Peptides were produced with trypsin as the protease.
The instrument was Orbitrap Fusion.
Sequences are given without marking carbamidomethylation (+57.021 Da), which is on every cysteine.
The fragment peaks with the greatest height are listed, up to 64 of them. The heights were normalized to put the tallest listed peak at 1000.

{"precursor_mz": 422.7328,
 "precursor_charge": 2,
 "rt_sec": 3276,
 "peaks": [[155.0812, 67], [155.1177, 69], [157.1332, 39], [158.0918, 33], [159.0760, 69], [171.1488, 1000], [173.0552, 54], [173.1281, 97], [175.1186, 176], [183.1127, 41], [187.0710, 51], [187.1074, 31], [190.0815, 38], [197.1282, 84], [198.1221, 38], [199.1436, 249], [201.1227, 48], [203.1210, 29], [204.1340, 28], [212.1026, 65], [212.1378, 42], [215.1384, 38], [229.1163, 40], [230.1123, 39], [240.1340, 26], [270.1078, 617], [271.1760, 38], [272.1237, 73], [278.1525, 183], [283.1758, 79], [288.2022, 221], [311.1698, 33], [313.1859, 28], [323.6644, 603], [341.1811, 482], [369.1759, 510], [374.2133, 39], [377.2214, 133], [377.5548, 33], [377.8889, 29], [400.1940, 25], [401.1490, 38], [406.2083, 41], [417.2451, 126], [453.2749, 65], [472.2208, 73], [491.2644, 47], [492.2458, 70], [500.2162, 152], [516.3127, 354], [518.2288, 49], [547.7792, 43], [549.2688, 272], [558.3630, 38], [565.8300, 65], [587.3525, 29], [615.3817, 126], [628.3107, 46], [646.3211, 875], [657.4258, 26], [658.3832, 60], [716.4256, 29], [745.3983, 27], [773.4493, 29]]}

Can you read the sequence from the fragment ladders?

The 2+ precursor at m/z 422.7328 corresponds to a neutral mass of 843.451 Da.

From the C-terminus, the y series, with water plus one proton (19.018) as its origin:
y2 278.1525: +259.1347 = a gap that fits K + M (order open)
y3 377.2214: +99.0689 = V
y4 492.2458: +115.0244 = D
y5 549.2688: +57.0230 = G
y6 646.3211: +97.0523 = P
Last y ion to MH+: 198.14 = a gap consistent with V + V

Partial sequence: [gap 198.14]PGDV[gap 259.1347].

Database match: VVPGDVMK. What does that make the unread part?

198.14 = VV (calculated 198.137)
259.1347 = MK (calculated 259.135)
Calculated mass 843.452 Da; observed 843.451 Da.

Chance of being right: 99%
What each peak is: y2 +MK = 278.1525, y3 +V = 377.2214, y4 +D = 492.2458, y5 +G = 549.2688, y6 +P = 646.3211, y6^2 = 323.6644, b2 +VV = 199.1436, y6-H2O = 628.3107, a2 = 171.1488, internal PG = 155.0812, internal GD = 173.0552, internal VP = 197.1282, internal PGD = 270.1078, internal GDV = 272.1237, internal VPGD = 369.1759, internal PGDVM = 500.2162